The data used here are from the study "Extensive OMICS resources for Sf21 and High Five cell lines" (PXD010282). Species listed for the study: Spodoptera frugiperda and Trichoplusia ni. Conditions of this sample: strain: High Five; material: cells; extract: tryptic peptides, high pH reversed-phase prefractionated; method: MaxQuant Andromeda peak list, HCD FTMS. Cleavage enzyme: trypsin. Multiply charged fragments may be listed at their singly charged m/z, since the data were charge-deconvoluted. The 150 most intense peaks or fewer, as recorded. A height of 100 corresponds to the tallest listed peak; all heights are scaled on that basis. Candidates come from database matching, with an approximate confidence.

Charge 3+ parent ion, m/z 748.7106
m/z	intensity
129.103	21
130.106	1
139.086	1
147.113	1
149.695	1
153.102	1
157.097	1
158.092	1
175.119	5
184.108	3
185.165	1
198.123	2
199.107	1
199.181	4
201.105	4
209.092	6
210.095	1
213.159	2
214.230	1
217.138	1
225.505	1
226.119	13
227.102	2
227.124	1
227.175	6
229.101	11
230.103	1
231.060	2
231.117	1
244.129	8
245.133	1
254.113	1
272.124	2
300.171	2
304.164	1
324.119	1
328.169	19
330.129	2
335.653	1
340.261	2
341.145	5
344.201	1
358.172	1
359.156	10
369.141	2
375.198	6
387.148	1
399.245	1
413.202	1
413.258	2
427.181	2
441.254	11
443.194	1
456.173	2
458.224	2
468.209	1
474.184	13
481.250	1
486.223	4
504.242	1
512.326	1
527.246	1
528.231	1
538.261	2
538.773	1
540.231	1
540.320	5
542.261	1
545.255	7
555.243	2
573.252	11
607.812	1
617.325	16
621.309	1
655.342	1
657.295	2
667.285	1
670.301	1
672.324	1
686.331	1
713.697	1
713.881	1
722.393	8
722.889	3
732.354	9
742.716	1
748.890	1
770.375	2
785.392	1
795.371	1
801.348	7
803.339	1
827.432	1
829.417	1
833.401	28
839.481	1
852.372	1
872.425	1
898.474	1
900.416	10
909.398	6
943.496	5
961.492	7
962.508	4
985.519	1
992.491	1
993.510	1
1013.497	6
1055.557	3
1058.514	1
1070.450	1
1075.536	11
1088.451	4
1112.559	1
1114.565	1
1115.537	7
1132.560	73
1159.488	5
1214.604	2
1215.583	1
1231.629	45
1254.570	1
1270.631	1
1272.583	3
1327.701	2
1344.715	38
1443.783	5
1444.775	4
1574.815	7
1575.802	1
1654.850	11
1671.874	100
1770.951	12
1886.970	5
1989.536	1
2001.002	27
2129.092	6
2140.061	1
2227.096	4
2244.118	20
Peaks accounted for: int(VG-CO) at 129.103, int(VG-CO) 13C at 130.106, int(VG) at 157.097, y1-NH3 at 158.092, y1 at 175.119, int(VL-CO) at 185.165, int(PM-CO) at 201.105, int(VL) at 213.159, b2-H2O at 226.119, b2-NH3 at 227.102, b2-H2O 13C at 227.124, int(PM) at 229.101, int(PM) 13C at 230.103, int(DD) at 231.060, int(MV) at 231.117, b2 at 244.129, b2 13C at 245.133, y2 at 304.164, int(VPM) at 328.169, int(DDV) at 330.129, b6++ at 335.653, b3-H2O at 341.145, int(MVL) at 344.201, y3-NH3 at 358.172, b3 at 359.156, y3 at 375.198, int(DDVP) at 427.181, int(PMVL) at 441.254, int(DVPM) at 443.194, b4-H2O at 456.173, int(KDDV) at 458.224, b4 at 474.184, y8++ at 481.250, y4 at 504.242, int(PMVLV) at 540.320, a5 at 545.255, b5-H2O at 555.243, b5 at 573.252, y5 at 617.325, b6 at 670.301, y13-NH3++ at 713.881, y13++ at 722.393, y13++ 13C at 722.889, y6 at 732.354, b7 at 801.348, y15-H2O++ at 827.432, y7 at 833.401, a8 at 872.425, b8 at 900.416, y17++ at 943.496, y8 at 961.492, y18-NH3++ at 992.491, b9 at 1013.497, y9-NH3 at 1058.514, y9 at 1075.536, b10 at 1112.559, y10-NH3 at 1115.537, y10 at 1132.560, y11-NH3 at 1214.604, y11 at 1231.629, y12 at 1344.715, y13 at 1443.783, y13 13C at 1444.775, y14 at 1574.815, y15-NH3 at 1654.850, y15 at 1671.874, y16 at 1770.951, y18 at 2001.002, y19 at 2129.092, p at 2244.118
Best hit: DKDDVPMVLVGNKTDLEAER (near certain)
Modified residues: none
Chemical formula: C94H158N26O35S
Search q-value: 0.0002
Observed mass: 2243.110 Da
Order taken from the database: none